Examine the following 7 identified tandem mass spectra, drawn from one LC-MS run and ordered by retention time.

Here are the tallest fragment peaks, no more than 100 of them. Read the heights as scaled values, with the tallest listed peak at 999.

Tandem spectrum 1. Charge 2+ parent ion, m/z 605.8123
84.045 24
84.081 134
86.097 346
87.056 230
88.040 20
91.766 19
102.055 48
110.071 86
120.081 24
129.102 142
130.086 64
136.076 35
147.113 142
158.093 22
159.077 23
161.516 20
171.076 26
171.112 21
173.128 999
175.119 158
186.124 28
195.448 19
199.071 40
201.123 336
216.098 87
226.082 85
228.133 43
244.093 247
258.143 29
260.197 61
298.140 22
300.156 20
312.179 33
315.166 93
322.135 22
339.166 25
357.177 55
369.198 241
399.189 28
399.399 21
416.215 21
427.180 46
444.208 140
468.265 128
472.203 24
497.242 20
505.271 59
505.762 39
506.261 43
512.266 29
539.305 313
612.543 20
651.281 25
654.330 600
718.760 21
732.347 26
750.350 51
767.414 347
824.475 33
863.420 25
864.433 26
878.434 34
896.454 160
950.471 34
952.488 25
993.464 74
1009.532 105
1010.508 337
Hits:
- SLNEIDAVGHR (firm)
Modifications: none
Chemical formula: C50H83N17O18
Calculated monoisotopic mass: 1209.6102 Da
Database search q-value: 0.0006
Source protein: Acetate kinase (ackA, E6MEM9)
Assigned peaks: 84.045: imm. E-H2O; 86.097: imm. L/I; 87.056: imm. N; 88.040: imm. D; 102.055: imm. E; 110.071: imm. H; 158.093: y1-NH3; 171.112: AV internal; 173.128: a2; 175.119: y1; 201.123: b2; 216.098: NE-CO internal; 226.082: NE-H2O internal; 228.133: LN internal; 244.093: NE internal; 298.140: b3-NH3; 300.156: IDA internal; 312.179: y2; 315.166: b3; 339.166: LNE-H2O internal; 357.177: LNE internal; 369.198: y3; 416.215: a4; 427.180: b4-NH3; 444.208: b4; 468.265: y4; 472.203: NEID internal; 497.242: y9-NH3 2+; 539.305: y5; 654.330: y6; 767.414: y7; 896.454: y8; 993.464: y9-NH3; 1010.508: y9

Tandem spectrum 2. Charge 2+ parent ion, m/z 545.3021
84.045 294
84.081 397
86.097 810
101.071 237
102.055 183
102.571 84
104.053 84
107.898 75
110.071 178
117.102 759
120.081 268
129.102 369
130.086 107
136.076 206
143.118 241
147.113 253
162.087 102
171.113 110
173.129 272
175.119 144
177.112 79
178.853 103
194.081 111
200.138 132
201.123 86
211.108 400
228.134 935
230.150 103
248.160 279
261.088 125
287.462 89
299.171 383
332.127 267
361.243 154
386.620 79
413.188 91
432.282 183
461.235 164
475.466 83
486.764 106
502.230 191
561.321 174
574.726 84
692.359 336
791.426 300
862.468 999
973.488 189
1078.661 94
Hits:
- VQAVMEAITK (firm)
Modifications: none
Chemical formula: C47H84N12O15S
Calculated monoisotopic mass: 1088.5900 Da
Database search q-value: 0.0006
Source protein: Ribulose bisphosphate carboxylase large chain, catalytic domain protein (HMP0721_2207, E6MJM2)
Assigned peaks: 84.045: imm. E-H2O; 84.081: imm. K-NH3; 86.097: imm. L/I; 101.071: imm. Q; 102.055: imm. E; 104.053: imm. M; 129.102: y1-H2O; 130.086: y1-NH3; 143.118: AV-CO internal; 147.113: y1; 171.113: AV internal; 200.138: a2; 211.108: b2-NH3; 228.134: b2; 230.150: y2-H2O; 248.160: y2; 261.088: ME internal; 299.171: b3; 332.127: MEA internal; 361.243: y3; 432.282: y4; 486.764: y9-H2O 2+; 561.321: y5; 692.359: y6; 791.426: y7; 862.468: y8; 973.488: y9-NH3

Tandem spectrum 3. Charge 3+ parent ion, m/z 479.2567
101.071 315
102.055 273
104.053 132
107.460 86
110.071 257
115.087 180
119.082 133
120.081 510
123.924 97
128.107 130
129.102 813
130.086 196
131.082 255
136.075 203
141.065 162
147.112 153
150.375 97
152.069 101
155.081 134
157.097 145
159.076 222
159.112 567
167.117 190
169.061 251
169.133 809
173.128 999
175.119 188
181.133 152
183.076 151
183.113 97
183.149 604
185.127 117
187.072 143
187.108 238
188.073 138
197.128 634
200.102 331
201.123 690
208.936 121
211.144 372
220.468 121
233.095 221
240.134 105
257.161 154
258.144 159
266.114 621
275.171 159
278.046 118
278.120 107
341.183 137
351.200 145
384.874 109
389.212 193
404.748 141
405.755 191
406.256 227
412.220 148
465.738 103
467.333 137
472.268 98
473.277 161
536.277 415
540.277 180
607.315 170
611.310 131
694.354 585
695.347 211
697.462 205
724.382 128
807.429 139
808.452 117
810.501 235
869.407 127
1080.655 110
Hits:
- TVAQASALSAFNQK (firm)
Modifications: none
Chemical formula: C62H102N18O21
Calculated monoisotopic mass: 1434.7467 Da
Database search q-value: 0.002
Source protein: Adenylate kinase (adk, E6MHK5)
Assigned peaks: 101.071: imm. Q; 120.081: imm. F; 129.102: y1-H2O; 130.086: y1-NH3; 147.112: y1; 173.128: a2; 183.113: b2-H2O; 201.123: b2; 257.161: y2-H2O; 258.144: y2-NH3; 275.171: y2; 389.212: y3; 536.277: y4; 540.277: b6-H2O; 607.315: y5; 611.310: b7-H2O; 694.354: y6; 807.429: y7

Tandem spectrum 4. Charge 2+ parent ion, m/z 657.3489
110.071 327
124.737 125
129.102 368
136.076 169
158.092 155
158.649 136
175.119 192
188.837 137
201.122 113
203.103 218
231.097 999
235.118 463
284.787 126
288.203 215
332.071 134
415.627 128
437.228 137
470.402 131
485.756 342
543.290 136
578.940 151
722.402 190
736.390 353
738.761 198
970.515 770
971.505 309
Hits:
- TEIPHATFEIR (firm)
Modifications: none
Chemical formula: C59H92N16O18
Calculated monoisotopic mass: 1312.6776 Da
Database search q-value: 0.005
Source protein: Uncharacterized protein (HMP0721_2477, E6MKE1)
Assigned peaks: 110.071: imm. H; 158.092: y1-NH3; 175.119: y1; 203.103: a2; 231.097: b2; 235.118: PH internal; 288.203: y2; 437.228: y7 2+; 485.756: y8 2+; 736.390: y6; 970.515: y8

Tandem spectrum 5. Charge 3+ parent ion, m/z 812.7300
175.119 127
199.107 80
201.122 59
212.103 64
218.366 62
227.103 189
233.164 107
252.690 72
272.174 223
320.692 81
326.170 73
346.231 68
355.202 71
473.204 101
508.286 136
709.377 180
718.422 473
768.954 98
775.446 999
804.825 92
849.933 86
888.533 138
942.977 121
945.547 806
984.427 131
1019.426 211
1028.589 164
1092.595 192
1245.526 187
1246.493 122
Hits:
- WIGGTSAGC[+57.0215]EPEVM[+15.9949]GLGPIYAVR (good)
Modifications: carbamidomethylation on C9 and oxidation on M14
Chemical formula: C107H166N28O33S2
Calculated monoisotopic mass: 2435.1614 Da
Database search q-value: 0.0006
Source protein: Acetyl-CoA acetyltransferase (HMP0721_1667, E6MHW2)
Assigned peaks: 175.119: y1; 199.107: EP-CO internal; 227.103: EP internal; 272.174: a2; 326.170: PEV internal; 473.204: PEVM[+15.9949] internal; 508.286: y4; 709.377: y13 2+; 718.422: y6; 775.446: y7; 888.533: y8; 945.547: y9; 1019.426: b10; 1028.589: y10-CH4SO; 1092.595: y10; 1245.526: b12

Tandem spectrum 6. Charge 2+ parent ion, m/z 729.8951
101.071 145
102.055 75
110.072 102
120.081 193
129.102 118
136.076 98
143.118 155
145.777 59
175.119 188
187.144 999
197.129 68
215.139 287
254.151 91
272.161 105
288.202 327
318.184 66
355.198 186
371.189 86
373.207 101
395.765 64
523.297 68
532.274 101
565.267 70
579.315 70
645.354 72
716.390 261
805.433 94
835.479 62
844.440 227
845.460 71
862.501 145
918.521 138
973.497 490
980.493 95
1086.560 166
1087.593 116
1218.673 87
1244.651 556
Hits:
- TIGTIEQALEDLR (firm)
Modifications: none
Chemical formula: C62H107N17O23
Calculated monoisotopic mass: 1457.7726 Da
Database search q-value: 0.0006
Source protein: Riboflavin biosynthesis protein RibBA (ribB, E6MEE4)
Assigned peaks: 101.071: imm. Q; 102.055: imm. E; 175.119: y1; 187.144: a2; 197.129: b2-H2O; 215.139: b2; 254.151: b3-H2O; 272.161: b3; 288.202: y2; 355.198: b4-H2O; 371.189: IEQ internal; 373.207: b4; 532.274: y4; 645.354: y5; 716.390: y6; 844.440: y7; 973.497: y8; 1086.560: y9; 1244.651: y11

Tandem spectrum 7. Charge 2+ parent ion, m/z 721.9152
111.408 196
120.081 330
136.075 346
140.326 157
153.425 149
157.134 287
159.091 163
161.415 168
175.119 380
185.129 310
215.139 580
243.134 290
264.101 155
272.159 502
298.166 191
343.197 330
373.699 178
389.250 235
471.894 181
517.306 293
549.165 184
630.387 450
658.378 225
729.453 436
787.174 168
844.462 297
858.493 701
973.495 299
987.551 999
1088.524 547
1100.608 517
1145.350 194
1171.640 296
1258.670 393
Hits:
- LASALEEVLQTLR (firm)
Modifications: none
Chemical formula: C63H111N17O21
Calculated monoisotopic mass: 1441.8140 Da
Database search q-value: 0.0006
Source protein: Putative ATP:cob(I)alamin adenosyltransferase (HMP0721_1627, E6MI94)
Assigned peaks: 157.134: a2; 175.119: y1; 185.129: b2; 215.139: TL internal; 243.134: LE internal; 272.159: b3; 343.197: b4; 389.250: y3; 517.306: y4; 630.387: y5; 729.453: y6; 858.493: y7; 987.551: y8

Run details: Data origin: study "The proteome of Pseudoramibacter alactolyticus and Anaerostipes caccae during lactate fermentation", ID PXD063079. Species listed for the study: Anaerostipes caccae and Pseudoramibacter alactolyticus. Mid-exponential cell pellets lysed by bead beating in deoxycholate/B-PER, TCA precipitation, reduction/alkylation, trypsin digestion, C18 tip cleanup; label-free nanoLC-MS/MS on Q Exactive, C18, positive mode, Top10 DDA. Recorded for this sample: material: cells; time: mid-exponential phase. Digested with trypsin. The mass spectrometer used was Q Exactive, with HCD as the fragmentation method.